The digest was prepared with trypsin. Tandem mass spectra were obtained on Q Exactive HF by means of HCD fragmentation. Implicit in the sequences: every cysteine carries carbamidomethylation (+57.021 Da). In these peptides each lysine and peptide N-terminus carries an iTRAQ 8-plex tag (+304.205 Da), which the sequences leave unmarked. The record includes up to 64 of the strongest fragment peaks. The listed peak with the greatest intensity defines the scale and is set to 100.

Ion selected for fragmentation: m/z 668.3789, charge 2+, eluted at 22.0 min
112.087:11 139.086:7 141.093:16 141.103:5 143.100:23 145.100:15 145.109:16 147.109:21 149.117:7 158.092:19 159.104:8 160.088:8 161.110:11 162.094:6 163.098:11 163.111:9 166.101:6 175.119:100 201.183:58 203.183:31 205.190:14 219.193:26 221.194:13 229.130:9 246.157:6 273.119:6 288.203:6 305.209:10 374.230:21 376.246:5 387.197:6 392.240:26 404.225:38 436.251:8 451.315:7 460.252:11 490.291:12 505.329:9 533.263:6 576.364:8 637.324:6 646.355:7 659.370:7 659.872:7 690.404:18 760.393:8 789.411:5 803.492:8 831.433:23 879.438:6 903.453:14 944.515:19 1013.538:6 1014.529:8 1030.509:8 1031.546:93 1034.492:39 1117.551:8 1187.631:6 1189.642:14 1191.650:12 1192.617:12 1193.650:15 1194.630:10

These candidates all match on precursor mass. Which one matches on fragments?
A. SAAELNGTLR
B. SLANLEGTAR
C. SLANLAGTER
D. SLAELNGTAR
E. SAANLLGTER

Answer: B, SLANLEGTAR. Matched b and y fragment ions: 4 for A, 13 for B, 11 for C, 9 for D and 3 for E.

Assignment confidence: 99%
Interpreted peaks: 175.119 -> y1, 404.225 -> y4, 392.240 -> b1, 831.433 -> y8, 944.515 -> y9, 158.092 -> y1-17, 690.404 -> b4, 112.087 -> imm R-17, 505.329 -> b2, 229.130 -> y2-17, 803.492 -> b5, 760.393 -> y7, 576.364 -> b3, 659.872 -> prec-17(2+), 659.370 -> prec-18(2+), 646.355 -> y6, 387.197 -> y4-17, 533.263 -> y5, 246.157 -> y2